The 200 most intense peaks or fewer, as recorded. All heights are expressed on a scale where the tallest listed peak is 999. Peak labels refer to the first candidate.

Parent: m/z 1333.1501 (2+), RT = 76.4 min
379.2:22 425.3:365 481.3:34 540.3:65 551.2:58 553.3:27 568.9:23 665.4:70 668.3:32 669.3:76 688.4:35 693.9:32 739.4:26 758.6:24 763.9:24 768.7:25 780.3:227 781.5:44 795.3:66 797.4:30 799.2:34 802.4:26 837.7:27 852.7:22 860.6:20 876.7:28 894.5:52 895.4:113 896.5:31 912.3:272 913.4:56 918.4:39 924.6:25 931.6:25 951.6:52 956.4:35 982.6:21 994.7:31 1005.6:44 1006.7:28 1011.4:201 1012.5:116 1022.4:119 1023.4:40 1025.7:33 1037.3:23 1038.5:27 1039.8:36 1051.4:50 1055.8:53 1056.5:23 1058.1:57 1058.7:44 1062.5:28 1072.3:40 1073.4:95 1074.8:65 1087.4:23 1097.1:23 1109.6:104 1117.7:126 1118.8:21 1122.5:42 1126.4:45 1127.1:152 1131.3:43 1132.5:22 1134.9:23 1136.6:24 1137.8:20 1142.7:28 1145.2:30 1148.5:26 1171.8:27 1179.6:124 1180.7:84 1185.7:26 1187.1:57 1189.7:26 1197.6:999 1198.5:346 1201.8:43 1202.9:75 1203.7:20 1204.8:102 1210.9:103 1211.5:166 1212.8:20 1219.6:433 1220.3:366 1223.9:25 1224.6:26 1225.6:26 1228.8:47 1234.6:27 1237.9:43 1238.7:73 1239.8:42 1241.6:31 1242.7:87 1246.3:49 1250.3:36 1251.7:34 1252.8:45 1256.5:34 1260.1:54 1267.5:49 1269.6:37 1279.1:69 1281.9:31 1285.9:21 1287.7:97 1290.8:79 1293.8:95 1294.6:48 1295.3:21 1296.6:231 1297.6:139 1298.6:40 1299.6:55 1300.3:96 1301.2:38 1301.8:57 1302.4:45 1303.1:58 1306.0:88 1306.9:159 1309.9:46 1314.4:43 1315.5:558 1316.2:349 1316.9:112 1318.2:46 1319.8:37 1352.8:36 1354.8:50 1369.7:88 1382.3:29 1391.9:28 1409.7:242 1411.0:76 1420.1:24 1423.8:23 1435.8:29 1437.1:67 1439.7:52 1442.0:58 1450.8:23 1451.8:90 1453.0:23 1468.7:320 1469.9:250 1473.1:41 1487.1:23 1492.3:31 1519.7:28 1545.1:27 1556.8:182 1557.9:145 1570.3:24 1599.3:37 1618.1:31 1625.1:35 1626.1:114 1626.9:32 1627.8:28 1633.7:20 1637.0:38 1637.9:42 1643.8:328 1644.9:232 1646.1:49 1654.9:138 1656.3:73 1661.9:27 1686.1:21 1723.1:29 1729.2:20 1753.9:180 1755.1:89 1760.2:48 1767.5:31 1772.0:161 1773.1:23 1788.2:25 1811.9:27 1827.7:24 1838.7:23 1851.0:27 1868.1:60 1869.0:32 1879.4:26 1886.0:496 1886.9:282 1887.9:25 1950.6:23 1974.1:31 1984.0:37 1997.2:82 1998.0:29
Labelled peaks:
  425.3 y3 +HLR
  540.3 y4 +D
  669.3 y5 +E
  912.3 y7 +NE
  1011.4 y8 +V
  1197.6 y9 +W
  1296.6 y10 +V
  1409.7 y11 +L
  1556.8 y12 +F
  1643.8 y13 +S
  1772.0 y14 +K
  1886.0 y15 +N
  1219.6 y19++
  551.2 b4
  665.4 b5 +N
  780.3 b6 +D
  1022.4 b8 +NK
  1109.6 b9 +S
  1256.5 b10 +F
  1369.7 b11 +L
  1468.7 b12 +V
  1654.9 b13 +W
  895.4 y7-NH3
  1179.6 y9-H2O
  1984.0 y16-NH3
  1117.7 y18-H2O++
  1450.8 b12-H2O
  1753.9 b14 or y14-H2O
  781.5 b6 isotope
  896.5 y7-NH3 isotope
  913.4 y7 isotope
  1012.5 y8 isotope
  1023.4 b8 isotope
  1180.7 y9-H2O isotope
  1198.5 y9 isotope
  1297.6 y10 isotope
  1469.9 b12 isotope
  1557.9 y12 isotope
  1644.9 y13 isotope
  1773.1 y14 isotope
  1886.9 y15 isotope
Top candidate: [+57.0215]-GIWHNDNKSFLVWVNEEDHLR 65%

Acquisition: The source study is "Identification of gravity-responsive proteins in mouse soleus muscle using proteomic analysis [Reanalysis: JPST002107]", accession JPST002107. Sample: Mus musculus. Digestion was done with trypsin. Instrument = LTQ Orbitrap Elite; fragmentation = CID. Expect fragment mass errors of up to 0.5 m/z.